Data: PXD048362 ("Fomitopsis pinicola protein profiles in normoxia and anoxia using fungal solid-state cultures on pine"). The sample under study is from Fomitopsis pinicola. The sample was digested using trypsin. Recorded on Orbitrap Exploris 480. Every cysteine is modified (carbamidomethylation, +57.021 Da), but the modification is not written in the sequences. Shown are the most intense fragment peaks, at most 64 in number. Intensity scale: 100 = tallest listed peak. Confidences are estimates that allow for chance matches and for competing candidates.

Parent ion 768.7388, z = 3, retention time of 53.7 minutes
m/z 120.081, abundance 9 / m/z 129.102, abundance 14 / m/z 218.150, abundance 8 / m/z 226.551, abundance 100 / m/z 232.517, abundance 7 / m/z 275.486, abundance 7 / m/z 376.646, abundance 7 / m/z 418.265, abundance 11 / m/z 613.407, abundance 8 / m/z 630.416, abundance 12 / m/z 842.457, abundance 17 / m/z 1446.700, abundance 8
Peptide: KPLNNFQM[Oxidation]TENNNIVILSAK
Estimated confidence: possible, 60%
Alternative assignments: other (possible, 40%)
Peak annotations:
m/z 120.081, abundance 9, label Imm-F / m/z 129.102, abundance 14, label y1-H2O / m/z 218.150, abundance 8, label y2 / m/z 226.551, abundance 100, label n/a / m/z 232.517, abundance 7, label n/a / m/z 275.486, abundance 7, label n/a / m/z 376.646, abundance 7, label n/a / m/z 418.265, abundance 11, label y4 / m/z 613.407, abundance 8, label n/a / m/z 630.416, abundance 12, label y6 / m/z 842.457, abundance 17, label b7 / m/z 1446.700, abundance 8, label n/a